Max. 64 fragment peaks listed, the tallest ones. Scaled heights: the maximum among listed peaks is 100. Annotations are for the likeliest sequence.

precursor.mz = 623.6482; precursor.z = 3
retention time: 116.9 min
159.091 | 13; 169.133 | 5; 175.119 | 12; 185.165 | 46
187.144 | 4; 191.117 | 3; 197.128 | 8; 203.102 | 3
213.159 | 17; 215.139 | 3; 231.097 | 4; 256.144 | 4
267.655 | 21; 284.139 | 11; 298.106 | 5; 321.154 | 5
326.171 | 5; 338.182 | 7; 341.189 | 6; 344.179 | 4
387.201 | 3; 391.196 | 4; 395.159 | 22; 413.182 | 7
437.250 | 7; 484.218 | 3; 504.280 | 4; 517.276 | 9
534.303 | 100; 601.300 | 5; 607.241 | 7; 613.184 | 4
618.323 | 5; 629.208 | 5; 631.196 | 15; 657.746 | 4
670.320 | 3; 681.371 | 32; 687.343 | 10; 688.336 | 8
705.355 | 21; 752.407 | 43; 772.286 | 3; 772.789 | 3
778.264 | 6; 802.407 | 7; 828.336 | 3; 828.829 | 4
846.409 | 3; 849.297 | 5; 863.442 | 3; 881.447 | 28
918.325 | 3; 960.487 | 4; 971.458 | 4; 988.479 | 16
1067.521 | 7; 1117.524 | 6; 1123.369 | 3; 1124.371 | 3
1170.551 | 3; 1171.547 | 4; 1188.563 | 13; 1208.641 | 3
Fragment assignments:
175.119: y1 +R
338.182: y2 +Y
437.250: y3 +V
534.303: y4 +P
267.655: y4(2+)
681.371: y5 +F
341.189: y5(2+)
752.407: y6 +A
881.447: y7 +E
1067.521: y8 +W
391.196: b3 +KFD
504.280: b4 +L
618.323: b5 +N
705.355: b6 +S
802.407: b7 +P
988.479: b8 +W
1117.524: b9 +E
1188.563: b10 +A
321.154: y2-17
517.276: y4-17
863.442: y7-18
601.300: b5-17
687.343: b6-18
344.179: b6-18(2+)
971.458: b8-17
1170.551: b10-18
1171.547: b10-17
960.487: a8
169.133: int PV-28
197.128: int PV
256.144: int PW-28
284.139: int PW
413.182: int PWE
484.218: int PWEA
159.091: imm W
Best match: KFDLNSPWEAFPVYR
Match confidence: very strong, 99%
Alternative assignments: none found
Modifications: none | Molecular formula: C90H125N21O23 | Calculated mass: 1867.9257 Da | Precursor error: -1.6 ppm | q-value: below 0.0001 | Protein's organism: Homo sapiens | Observed mass: 1867.923 Da

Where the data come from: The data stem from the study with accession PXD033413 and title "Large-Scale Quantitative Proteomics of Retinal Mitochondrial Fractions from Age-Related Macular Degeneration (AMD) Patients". This one is from Homo sapiens. The sample: material: retinal pigment epithelium, organelle-enriched fraction; clinical group: no AMD (Minnesota Grading System stage 1). Peptides were produced with trypsin as the protease. Note that the instrument was Orbitrap Fusion Lumos.